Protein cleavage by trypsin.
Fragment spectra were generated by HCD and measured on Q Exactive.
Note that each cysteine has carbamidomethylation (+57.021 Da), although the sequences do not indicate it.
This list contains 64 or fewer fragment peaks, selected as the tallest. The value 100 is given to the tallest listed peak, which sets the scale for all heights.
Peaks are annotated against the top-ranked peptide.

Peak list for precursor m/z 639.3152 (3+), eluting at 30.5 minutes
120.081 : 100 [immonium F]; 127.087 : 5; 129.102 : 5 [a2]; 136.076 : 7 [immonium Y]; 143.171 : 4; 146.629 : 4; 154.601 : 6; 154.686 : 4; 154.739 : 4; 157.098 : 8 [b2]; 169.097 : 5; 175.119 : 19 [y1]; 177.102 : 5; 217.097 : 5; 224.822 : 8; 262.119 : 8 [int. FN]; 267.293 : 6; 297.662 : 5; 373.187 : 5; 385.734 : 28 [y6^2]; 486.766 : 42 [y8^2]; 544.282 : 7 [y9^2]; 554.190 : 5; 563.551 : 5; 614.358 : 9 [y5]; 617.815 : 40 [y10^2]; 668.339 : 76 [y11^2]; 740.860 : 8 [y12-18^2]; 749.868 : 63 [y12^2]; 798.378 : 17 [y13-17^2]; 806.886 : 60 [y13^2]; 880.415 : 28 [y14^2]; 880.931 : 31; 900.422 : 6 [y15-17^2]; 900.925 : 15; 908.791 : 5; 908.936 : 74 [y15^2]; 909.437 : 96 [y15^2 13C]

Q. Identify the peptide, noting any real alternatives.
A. VGFNYTFDSDRPTQLR
Confidence: very strong, 99%

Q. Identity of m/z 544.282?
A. mz=544.282; ion=y9^2; description=the last 9 residues (DSDRPTQLR), charge 2+